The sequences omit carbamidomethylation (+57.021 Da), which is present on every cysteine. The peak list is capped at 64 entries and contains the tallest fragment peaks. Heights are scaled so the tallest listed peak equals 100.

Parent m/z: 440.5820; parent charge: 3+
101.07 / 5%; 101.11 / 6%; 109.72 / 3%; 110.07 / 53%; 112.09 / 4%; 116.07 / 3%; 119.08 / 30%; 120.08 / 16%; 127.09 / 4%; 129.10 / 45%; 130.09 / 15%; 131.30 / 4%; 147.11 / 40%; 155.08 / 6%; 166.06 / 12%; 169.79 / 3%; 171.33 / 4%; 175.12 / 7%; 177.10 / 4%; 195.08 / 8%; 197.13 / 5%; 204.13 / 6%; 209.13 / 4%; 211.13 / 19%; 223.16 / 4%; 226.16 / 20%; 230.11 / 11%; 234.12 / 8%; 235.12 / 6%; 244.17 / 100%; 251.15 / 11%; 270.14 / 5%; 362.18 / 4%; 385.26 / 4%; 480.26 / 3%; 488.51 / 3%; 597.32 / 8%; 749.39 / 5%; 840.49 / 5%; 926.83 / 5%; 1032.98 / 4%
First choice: TQIHPTALVDPK - 0.90
PTMs: none; Elemental formula: C59H98N16O18; Calculated mass: 1318.7245 Da; Share of listed intensity explained: 66%; Backbone bonds with an ion: 4 of 11; Source protein: Acyl-[acyl-carrier-protein]--UDP-N-acetylglucosamine O-acyltransferase (lpxA, Q0KA28); Protein positions: 2-13; Species: Cupriavidus necator
Labelled peaks: 147.11 y1 | 244.17 y2 | 840.49 y8 | 230.11 b2 | 480.26 b4 | 129.10 y1-H2O | 130.09 y1-NH3 | 226.16 y2-H2O | 223.16 internal IH-CO | 235.12 internal HP | 251.15 internal IH | 270.14 internal PTA | 597.32 internal PTALVD | 101.07 imm(Q) | 101.11 imm(K) | 110.07 imm(H)

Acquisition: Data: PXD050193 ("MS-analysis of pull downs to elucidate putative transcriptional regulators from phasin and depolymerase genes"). Organism(s): Cupriavidus necator H16. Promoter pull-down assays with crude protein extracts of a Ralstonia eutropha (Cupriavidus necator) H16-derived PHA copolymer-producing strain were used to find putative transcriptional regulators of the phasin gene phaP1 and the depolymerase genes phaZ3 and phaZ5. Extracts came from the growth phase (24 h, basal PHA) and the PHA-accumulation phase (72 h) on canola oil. Sample conditions: strain: Re2058/pCB113 (derived from H16); material: promoter pull-down eluate from crude protein extract; medium: mineral salts medium with canola oil and urea; treatment: promoter DNA pull-down. Enzymatic digestion was performed using trypsin. Instrument: Q Exactive HF. Charge deconvolution was applied to those fragments whose charge was readable.